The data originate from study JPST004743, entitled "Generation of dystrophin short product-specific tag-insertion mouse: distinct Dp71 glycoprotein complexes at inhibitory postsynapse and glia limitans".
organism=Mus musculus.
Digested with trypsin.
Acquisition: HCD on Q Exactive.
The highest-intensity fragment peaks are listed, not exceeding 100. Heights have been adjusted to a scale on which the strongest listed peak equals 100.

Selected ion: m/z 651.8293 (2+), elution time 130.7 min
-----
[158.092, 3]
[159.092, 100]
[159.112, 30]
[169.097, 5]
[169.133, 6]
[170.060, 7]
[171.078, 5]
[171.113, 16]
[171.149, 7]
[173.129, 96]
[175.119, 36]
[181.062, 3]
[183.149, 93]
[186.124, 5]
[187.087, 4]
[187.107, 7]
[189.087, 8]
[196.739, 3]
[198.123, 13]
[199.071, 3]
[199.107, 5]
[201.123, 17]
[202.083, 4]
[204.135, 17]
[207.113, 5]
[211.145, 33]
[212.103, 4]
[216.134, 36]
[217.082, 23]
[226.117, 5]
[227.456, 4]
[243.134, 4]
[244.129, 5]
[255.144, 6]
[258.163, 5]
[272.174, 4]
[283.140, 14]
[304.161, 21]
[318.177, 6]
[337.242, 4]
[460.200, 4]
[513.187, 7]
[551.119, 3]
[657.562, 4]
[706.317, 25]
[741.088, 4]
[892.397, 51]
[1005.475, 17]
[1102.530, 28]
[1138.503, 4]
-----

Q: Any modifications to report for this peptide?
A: Yes. On the peptide: carbamidomethylation on C6.

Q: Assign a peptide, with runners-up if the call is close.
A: TVPLWC(+57.02)LEER (prob. 0.99)

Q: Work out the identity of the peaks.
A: imm W = 159.092; a2+ = 173.129; internal PL-CO = 183.149; y6+ = 892.397; y1+ = 175.119; internal PL = 211.145; y8+ = 1102.530; y5+ = 706.317; y2+ = 304.161; y7+ = 1005.475; b2+ = 201.123; internal LWC(+57.02) = 460.200; internal LE = 243.134; y1-NH3+ = 158.092